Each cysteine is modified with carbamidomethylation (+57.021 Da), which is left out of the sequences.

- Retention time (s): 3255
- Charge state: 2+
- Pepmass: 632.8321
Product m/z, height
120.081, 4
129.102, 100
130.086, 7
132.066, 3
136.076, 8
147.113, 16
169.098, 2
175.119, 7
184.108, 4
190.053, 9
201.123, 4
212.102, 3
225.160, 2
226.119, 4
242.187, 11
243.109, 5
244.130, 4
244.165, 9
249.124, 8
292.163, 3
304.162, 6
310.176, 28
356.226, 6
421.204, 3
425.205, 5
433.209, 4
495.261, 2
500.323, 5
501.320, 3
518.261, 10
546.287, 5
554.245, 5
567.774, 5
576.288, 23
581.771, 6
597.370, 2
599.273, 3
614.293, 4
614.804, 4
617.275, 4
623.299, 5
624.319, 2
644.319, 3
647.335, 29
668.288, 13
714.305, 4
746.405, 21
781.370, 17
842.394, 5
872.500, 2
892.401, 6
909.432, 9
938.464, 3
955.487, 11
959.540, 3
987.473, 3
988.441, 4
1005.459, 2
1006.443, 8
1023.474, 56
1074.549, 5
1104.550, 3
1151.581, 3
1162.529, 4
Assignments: [(147.113, "y1 +K"), (310.176, "y2 +Y"), (425.205, "y3 +D"), (554.245, "y4 +E"), (668.288, "y5 +N"), (781.370, "y6 +L"), (909.432, "y7 +Q"), (1023.474, "y8 +N"), (576.288, "y9(2+) +K"), (242.187, "b2 +LK"), (356.226, "b3 +N"), (597.370, "b5 +QL"), (955.487, "b8 +NED"), (129.102, "y1-H2O"), (130.086, "y1-NH3"), (292.163, "y2-H2O"), (892.401, "y7-NH3"), (1005.459, "y8-H2O"), (1006.443, "y8-NH3"), (567.774, "y9-NH3(2+)"), (225.160, "b2-NH3"), (938.464, "b8-NH3"), (624.319, "parent-NH3(2+)"), (243.109, "internal NQ"), (136.076, "Y immonium")]
Candidate: LKNQLNEDYK (prob. 99%)
Modified residues: none; Chemical formula: C55H89N15O19; Calculated mass: 1263.6459 Da; Error: +2.9 ppm; Intensity explained: 63%; Backbone bonds with an ion: 9 of 9; From protein: Ubiquitin carboxyl-terminal hydrolase 48 (USP48, Q86UV5); Protein's organism: Homo sapiens; Measured neutral mass: 1263.650 Da; Residues the ladder does not order: none

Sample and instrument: This sample is of Homo sapiens origin. Digestion protease: trypsin. Fragmentation type: HCD.